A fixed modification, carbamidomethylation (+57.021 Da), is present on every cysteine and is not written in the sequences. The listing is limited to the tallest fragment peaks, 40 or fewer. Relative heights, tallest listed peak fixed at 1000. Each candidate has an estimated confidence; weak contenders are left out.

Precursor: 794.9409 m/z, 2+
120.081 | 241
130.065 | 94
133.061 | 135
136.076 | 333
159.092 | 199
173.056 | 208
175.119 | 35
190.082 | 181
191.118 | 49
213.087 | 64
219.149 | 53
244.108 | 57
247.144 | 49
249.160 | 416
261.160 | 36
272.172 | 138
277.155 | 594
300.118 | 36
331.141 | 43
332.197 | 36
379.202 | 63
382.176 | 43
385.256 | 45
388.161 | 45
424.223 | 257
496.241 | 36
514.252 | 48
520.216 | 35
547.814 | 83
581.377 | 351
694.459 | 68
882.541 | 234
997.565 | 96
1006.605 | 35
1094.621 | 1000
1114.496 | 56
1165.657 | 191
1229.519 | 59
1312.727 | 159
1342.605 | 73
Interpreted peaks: y1 +R (175.119) | y2 +P (272.172) | y3 +I (385.256) | y5 +PV (581.377) | y6 +L (694.459) | y8 +ST (882.541) | y9 +D (997.565) | y10 +P (1094.621) | y10++ (547.814) | y11 +A (1165.657) | y12 +F (1312.727) | b2 +YL (277.155) | b3 +F (424.223) | a2 (249.160) | int PD (213.087) | int LF (261.160) | int PDS (300.118) | int LFA (332.197) | int PDSTL (514.252) | imm. F (120.081) | imm. Y (136.076)
Match: YLFAPDSTLPVIPR
Estimated probability: 99%
Alternative assignments: none found
Modifications: none | Formula: C76H117N17O20 | Precursor error: +0.7 ppm | Backbone bonds with an ion: 10 of 13 | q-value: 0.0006 | Protein: Probable acyl-CoA dehydrogenase FadE4 (fadE4, P96414) | Location: 390-403 | Measured neutral mass: 1587.867 Da | Residues whose order the peaks leave open: Y1-L2, S7-T8, P10-V11

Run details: Organisms in this study: Homo sapiens and Mycobacterium tuberculosis H37Rv. Proteins were proteolysed with trypsin. Instrument for these spectra: Q Exactive HF-X.